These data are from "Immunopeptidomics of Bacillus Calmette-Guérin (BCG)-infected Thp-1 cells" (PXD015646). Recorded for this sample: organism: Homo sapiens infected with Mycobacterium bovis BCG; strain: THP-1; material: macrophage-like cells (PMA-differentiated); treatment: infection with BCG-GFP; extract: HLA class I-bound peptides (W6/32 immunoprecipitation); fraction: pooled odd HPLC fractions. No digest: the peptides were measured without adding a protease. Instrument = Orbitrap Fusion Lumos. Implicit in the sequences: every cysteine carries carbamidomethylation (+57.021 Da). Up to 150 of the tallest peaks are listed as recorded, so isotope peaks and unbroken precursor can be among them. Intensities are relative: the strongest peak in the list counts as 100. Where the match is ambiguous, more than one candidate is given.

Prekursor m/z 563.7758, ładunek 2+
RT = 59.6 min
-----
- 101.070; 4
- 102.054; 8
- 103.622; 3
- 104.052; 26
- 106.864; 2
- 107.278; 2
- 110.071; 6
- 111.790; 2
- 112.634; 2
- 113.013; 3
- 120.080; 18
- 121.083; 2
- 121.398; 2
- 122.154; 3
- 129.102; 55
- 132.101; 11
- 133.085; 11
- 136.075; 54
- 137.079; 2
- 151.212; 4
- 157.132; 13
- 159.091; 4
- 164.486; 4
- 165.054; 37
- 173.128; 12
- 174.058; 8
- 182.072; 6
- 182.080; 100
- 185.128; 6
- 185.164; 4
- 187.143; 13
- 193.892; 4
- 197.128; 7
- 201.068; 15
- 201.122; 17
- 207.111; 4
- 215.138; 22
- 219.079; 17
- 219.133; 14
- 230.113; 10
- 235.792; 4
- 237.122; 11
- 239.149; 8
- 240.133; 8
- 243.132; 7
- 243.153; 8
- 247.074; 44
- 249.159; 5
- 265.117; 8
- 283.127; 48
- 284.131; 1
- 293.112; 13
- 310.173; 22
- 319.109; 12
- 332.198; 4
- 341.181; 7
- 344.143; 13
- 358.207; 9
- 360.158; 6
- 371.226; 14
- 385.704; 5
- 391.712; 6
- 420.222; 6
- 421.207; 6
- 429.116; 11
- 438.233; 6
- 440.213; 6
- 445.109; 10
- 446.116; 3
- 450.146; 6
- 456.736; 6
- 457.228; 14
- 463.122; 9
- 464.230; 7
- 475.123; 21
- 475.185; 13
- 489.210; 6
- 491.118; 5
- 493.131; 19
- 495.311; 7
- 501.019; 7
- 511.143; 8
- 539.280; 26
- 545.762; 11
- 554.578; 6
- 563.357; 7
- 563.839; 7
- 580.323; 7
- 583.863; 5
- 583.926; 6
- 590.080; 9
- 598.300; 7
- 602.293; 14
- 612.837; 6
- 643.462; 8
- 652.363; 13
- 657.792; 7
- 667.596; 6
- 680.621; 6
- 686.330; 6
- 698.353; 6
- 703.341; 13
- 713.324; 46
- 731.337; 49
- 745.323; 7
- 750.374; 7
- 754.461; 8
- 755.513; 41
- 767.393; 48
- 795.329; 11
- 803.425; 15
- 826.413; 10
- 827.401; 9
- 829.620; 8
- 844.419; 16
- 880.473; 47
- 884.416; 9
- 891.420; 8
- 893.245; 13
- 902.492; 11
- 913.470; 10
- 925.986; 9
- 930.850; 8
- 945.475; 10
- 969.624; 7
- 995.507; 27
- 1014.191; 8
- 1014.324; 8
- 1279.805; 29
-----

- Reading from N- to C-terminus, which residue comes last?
  Tyrosine, written Y.

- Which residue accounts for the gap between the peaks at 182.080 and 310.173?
  The gap comes to 128.093. The residue that fits is lysine (K), residue mass 128.095.

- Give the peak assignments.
  182.08 y1, 310.17 y2, 438.23 y3, 539.28 y4, 652.36 y5, 767.39 y6, 880.47 y7, 995.51 y8, 247.07 b2, 360.16 b3, 475.19 b4, 945.48 b8, 420.22 y3-H2O, 421.21 y3-NH3, 464.23 b8-H2O 2+, 219.08 a2, 344.14 internal DID, 358.21 internal TQK, 457.23 internal DIDI, 101.07 Q immonium, 104.05 M immonium, 136.08 Y immonium, 137.08 Y immonium isotope

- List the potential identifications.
  * MDIDITQKY - 0.99